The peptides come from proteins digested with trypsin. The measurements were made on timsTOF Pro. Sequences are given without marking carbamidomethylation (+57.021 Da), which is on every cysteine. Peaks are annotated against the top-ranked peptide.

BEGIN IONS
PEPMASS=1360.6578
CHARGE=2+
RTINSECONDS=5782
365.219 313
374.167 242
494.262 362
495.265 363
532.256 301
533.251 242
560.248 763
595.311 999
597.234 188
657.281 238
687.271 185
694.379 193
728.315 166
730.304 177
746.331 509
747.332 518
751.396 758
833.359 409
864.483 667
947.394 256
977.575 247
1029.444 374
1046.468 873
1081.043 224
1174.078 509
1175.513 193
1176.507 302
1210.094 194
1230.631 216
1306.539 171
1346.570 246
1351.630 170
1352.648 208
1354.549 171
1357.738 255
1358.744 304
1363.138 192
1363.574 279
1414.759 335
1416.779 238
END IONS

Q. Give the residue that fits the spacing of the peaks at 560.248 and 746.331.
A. Taking the difference yields 186.083, in agreement with tryptophan (W), residue mass 186.079.

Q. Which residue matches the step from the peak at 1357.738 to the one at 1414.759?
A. Gap: 57.021 | Match: glycine (G) | Residue mass: 57.021

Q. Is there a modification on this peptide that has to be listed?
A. None to report.

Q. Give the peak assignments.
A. 595.311 y5; 1046.468 b9; 560.248 b5; 751.396 y7; 864.483 y8; 746.331 b6; 1174.078 y21++; 833.359 b7; 1029.444 b9-NH3; 494.262 y4; 1414.759 y14; 365.219 y3; 1358.744 y13 isotope; 532.256 a5; 1363.574 b12; 947.394 b8; 1357.738 y13; 977.575 y9; 374.167 b4; 1081.043 y20++; 694.379 y6; 1175.513 b10; 728.315 b6-H2O

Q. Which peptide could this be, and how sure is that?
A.
1. STNAWWSNVEMGPPDAILGVTEAFK (confidence 99%)

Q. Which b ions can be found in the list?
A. b4, b5, b6, b7, b8, b9, b10 and b12.

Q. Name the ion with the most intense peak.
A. The ion y5 gives the peak at m/z 595.311; it corresponds to the last 5 residues (TEAFK), charge 1+.